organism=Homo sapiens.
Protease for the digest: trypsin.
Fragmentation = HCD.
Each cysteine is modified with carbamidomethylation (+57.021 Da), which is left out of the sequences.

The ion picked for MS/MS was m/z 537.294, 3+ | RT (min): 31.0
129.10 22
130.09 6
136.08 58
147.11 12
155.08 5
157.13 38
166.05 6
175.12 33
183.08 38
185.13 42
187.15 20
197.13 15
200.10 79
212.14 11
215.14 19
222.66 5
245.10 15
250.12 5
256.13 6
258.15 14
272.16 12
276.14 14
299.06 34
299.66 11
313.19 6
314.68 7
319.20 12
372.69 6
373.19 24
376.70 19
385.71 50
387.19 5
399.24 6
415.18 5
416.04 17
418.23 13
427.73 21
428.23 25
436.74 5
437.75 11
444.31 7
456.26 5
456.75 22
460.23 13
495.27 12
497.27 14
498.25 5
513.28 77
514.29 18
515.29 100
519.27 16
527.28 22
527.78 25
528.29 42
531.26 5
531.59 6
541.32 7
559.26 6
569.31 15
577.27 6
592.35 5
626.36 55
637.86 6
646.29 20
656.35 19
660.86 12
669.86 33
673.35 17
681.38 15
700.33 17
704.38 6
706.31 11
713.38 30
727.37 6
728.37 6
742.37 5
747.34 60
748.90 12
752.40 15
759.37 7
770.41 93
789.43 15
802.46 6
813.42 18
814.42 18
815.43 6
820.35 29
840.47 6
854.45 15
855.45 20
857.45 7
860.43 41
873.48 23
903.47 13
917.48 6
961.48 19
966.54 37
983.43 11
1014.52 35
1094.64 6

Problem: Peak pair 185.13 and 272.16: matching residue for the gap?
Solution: Gap 87.03: serine (S), residue mass 87.03.

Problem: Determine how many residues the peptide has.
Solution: The peptide is 16 residues long.

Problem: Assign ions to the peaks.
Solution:
147.11 y1
418.23 y4
515.29 y5
258.15 y5²⁺
673.35 y7
770.41 y8
385.71 y8²⁺
966.54 y10
1094.64 y11
669.86 y13²⁺
713.38 y14²⁺
748.90 y15²⁺
185.13 b2
272.16 b3
840.47 b8
129.10 y1-H2O
130.09 y1-NH3
497.27 y5-H2O
498.25 y5-NH3
299.66 y6-H2O²⁺
752.40 y8-H2O
376.70 y8-H2O²⁺
637.86 y13-CH4SO²⁺
660.86 y13-H2O²⁺
681.38 y14-CH4SO²⁺
704.38 y14-H2O²⁺
157.13 a2
256.13 ASP internal
373.19 PM[+15.9949]K internal
460.23 SPM[+15.9949]K internal
569.31 PM[+15.9949]KPV internal

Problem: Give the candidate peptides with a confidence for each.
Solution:
1) LASPM[+15.9949]KPVPGTPPSSK (confidence 0.99)